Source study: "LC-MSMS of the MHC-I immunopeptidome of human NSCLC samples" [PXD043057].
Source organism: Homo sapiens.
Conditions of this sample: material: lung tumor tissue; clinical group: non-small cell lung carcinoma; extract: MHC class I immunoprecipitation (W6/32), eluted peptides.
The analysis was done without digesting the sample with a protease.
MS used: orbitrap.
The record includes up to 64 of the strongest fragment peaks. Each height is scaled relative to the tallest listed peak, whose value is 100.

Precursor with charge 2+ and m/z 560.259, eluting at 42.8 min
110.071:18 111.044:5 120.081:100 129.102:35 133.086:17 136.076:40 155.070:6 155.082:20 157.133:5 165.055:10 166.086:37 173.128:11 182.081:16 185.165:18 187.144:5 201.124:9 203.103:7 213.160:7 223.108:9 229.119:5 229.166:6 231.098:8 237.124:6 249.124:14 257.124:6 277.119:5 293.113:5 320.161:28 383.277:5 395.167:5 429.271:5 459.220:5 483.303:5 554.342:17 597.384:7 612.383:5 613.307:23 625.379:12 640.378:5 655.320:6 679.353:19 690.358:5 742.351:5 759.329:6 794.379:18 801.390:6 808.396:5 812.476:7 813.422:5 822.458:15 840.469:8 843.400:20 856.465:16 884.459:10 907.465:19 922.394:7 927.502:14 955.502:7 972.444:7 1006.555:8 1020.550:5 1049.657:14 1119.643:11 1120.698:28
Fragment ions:
y(1)	182.08
y(4)	613.31
y(5)	742.35
y(6)	843.40
y(7)	972.44
b(2)	277.12
y(2)-NH3	293.11
a(2)	249.12
imm. F	120.08
imm. Y	136.08
Best candidate: FETEFRQY
Posterior probability: 0.99
Modified residues: none
Elemental formula: C52H70N12O16
Theoretical neutral mass: 1118.5033 Da
Intensity explained: 28%
Bonds covered: 5 of 7
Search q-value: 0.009
Residues whose order the peaks leave open: F5-Q7